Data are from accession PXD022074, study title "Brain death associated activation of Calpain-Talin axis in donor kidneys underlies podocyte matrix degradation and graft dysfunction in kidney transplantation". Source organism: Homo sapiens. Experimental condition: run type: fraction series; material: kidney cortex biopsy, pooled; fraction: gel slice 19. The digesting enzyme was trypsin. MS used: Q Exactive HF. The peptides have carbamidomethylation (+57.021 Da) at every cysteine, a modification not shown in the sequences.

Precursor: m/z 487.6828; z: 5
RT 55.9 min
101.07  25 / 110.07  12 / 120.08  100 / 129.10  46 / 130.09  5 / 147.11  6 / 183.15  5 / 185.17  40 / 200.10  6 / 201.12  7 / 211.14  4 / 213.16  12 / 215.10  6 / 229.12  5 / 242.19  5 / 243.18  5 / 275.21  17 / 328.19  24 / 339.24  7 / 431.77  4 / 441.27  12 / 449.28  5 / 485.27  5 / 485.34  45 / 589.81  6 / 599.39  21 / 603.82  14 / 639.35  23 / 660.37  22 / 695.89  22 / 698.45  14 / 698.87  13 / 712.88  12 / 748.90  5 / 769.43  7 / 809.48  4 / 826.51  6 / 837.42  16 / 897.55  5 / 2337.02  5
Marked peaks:
y1+ +K	147.11
y2+ +K	275.21
y4+ +PL	485.34
y4++	243.18
y5+ +N	599.39
y6+ +V	698.45
y7+ +Q	826.51
y8+ +A	897.55
y8++	449.28
b2+ +IV	213.16
b3+ +D	328.19
b4+ +L	441.27
b12++	660.37
b13++ +A	695.89
b14++ +F	769.43
y1-H2O+	129.10
y1-NH3+	130.09
y7-NH3+	809.48
a2+	185.17
internal PL-CO	183.15
internal AQ	200.10
internal LS	201.12
internal PL	211.14
internal VD	215.10
internal DL	229.12
internal IK	242.19
internal PLK	339.24
Q immonium	101.07
H immonium	110.07
F immonium	120.08
Leading candidate: IVDLIKGQHLSDAFAQVNPLKK
P(correct): 0.99
Molecular formula: C111H184N30O31
Explained intensity: 83%
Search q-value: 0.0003
From protein: Glutathione S-transferase theta-1 (GSTT1, P30711)
Organism: Homo sapiens
Precursor neutral mass: 2433.378 Da